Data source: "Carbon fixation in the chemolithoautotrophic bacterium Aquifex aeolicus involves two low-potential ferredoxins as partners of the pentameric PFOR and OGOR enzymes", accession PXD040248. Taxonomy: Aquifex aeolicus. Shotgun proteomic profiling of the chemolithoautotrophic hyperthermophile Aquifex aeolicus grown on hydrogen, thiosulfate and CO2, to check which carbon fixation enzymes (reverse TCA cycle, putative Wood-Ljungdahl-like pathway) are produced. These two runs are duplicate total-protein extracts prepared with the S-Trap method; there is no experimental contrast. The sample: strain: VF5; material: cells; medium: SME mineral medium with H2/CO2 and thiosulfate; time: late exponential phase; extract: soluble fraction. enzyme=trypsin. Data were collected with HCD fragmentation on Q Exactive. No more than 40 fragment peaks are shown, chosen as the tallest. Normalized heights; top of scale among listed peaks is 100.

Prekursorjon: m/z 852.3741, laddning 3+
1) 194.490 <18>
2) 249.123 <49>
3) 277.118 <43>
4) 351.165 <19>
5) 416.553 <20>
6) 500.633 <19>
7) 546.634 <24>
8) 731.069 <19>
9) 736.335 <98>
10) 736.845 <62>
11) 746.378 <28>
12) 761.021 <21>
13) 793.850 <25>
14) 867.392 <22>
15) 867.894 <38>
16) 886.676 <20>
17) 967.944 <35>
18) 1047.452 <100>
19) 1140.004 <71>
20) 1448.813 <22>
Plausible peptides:
- FEGQC[Carbamidomethyl]TVFDFRDKENSPC[Carbamidomethyl]YR, probability 90%
Modified residues: carbamidomethylation on C5 and carbamidomethylation on C18; Formula: C110H159N31O36S2; Mass error: -0.0 ppm; Matched intensity: 59%; Backbone bonds with an ion: 5 of 19; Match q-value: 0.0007; Source protein: Molybdopterin-synthase adenylyltransferase (moeB, O67348); Position in protein: 157-176; Neutral mass: 2554.100 Da
Annotated peaks: 249.123 = a2 | 277.118 = b2 | 736.335 = y11++ | 793.850 = y12++ | 867.392 = y13++ | 867.894 = y13++ isotope | 1047.452 = y16++ | 1140.004 = y18++